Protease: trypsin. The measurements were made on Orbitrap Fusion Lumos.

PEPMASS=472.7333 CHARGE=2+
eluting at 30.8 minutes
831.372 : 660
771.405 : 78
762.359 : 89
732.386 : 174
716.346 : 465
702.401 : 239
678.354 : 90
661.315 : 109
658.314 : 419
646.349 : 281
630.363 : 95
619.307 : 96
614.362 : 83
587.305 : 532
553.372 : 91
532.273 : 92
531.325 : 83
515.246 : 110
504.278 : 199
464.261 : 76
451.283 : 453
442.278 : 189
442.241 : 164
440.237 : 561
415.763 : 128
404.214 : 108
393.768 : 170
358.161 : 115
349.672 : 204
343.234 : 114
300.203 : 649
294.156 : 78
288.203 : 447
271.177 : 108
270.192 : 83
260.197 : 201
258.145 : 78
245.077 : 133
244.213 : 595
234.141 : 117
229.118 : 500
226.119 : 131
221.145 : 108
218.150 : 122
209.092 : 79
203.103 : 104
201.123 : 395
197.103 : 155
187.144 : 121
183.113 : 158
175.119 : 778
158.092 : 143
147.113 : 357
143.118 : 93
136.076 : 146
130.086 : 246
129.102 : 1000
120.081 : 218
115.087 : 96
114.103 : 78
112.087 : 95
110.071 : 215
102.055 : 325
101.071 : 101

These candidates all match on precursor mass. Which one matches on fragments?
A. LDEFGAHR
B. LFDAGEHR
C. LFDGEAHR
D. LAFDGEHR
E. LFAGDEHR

LDEFGAHR, choice A.

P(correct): 0.99
Fragment annotation: y1 (175.119), y4 (440.237), y5 (587.305), y5 2+ (294.156), y6 (716.346), y7 (831.372), b2 (229.118), b3 (358.161), y1-NH3 (158.092), y6-H2O 2+ (349.672), a2 (201.123), imm. E (102.055), imm. H (110.071), imm. R-NH3 (112.087), imm. F (120.081)
Likely also present: KITPITTEQGEAK (3+, m/z 472.60): y1 (147.113), y2 (218.150), b3 (343.234), y4 (404.214), y5 (532.273), b5 (553.372), y6 (661.315), y7 (762.359)